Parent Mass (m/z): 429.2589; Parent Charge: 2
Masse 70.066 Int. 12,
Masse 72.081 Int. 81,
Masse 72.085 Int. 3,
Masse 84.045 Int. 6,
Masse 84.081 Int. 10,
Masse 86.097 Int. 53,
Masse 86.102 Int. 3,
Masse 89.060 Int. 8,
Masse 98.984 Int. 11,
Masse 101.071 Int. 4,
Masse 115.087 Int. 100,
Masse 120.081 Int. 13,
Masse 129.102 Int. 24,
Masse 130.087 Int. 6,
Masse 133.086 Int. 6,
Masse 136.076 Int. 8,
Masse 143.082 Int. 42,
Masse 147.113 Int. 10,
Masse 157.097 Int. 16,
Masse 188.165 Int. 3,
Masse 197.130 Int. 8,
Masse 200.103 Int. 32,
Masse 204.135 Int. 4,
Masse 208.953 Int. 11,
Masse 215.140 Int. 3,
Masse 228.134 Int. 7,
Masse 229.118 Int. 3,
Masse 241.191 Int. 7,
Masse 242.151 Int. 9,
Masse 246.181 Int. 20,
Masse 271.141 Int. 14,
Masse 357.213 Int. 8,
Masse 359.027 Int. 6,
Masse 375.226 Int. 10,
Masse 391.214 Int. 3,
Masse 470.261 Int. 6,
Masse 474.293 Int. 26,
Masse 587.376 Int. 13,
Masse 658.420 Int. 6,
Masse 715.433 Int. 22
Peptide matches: {"[Carbamyl]-VGAIVEVK": 0.99}
Formula: C38H68N10O12 | Precursor error: +1.7 ppm | Share of listed intensity explained: 78% | Cleavages seen: 7 of 7 | Protein: AT-rich interactive domain-containing protein 4B (ARID4B, Q4LE39) | Taxon: Homo sapiens | Stretches of unproven order: none
Peaks accounted for: 147.113 y1, 246.181 y2, 375.226 y3, 474.293 y4, 587.376 y5, 658.420 y6, 715.433 y7, 143.082 b1, 200.103 b2, 271.141 b3, 129.102 y1-H2O, 130.087 y1-NH3, 357.213 y3-H2O, 115.087 a1, 229.118 int VE, 242.151 int GAI, 72.081 Imm-V, 84.045 Imm-E-H2O, 84.081 Imm-K-NH3, 86.097 Imm-L/I

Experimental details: The sample comes from Homo sapiens. Sample conditions: strain: U2OS; treatment: hydroxyurea; time: 2 h; extract: His10-SUMO-2 conjugate purification (denaturing). The protease here was trypsin. Acquired with HCD fragmentation.